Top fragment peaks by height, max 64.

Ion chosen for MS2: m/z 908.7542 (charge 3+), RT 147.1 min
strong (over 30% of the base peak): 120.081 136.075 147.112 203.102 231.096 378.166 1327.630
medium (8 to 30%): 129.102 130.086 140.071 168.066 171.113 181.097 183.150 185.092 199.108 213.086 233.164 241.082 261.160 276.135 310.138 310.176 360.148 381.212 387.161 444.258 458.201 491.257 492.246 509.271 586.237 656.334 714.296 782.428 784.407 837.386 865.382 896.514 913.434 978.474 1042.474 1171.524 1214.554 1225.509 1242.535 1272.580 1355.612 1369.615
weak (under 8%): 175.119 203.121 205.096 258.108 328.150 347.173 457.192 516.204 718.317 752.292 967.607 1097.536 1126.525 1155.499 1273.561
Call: TEFLFMDRDSLPTEEEQFQAYK - 0.99
Theoretical neutral mass: 2723.2425 Da; Precursor error: -0.6 ppm; Bonds covered: 16 of 21; Source protein: Phosphoenolpyruvate-protein phosphotransferase (ptsI, B4EZR7); Organism: Proteus mirabilis
What each peak is: 120.081: Imm-F; 129.102: y1-H2O; 130.086: y1-NH3; 136.075: Imm-Y; 147.112: y1; 171.113: int PT-CO; 181.097: int PT-H2O; 199.108: int PT; 203.102: a2; 213.086: b2-H2O; 231.096: b2; 233.164: int FL-CO; 258.108: int EQ; 261.160: int FL; 276.135: int QF; 310.138: int PTE-H2O; 310.176: y2; 328.150: int PTE; 347.173: int FQA; 378.166: b3; 381.212: y3; 387.161: int DRD; 457.192: int PTEE; 491.257: b4; 492.246: y4-NH3; 509.271: y4; 586.237: int PTEEE; 656.334: y5; 714.296: int PTEEEQ; 784.407: y6; 913.434: y7; 1042.474: y8; 1155.499: b9; 1171.524: y9; 1214.554: a10; 1225.509: b10-NH3; 1242.535: b10; 1272.580: y10; 1327.630: a11; 1355.612: b11; 1369.615: y11

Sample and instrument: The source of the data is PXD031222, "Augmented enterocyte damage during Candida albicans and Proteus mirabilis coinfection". The study's record names Candida albicans and Proteus mirabilis HI4320. Recorded for this sample: strain: HI4320; medium: KBM cell culture medium; treatment: none (unconditioned medium); time: 5 h. Proteins were digested with trypsin. Which instrument? Q Exactive HF.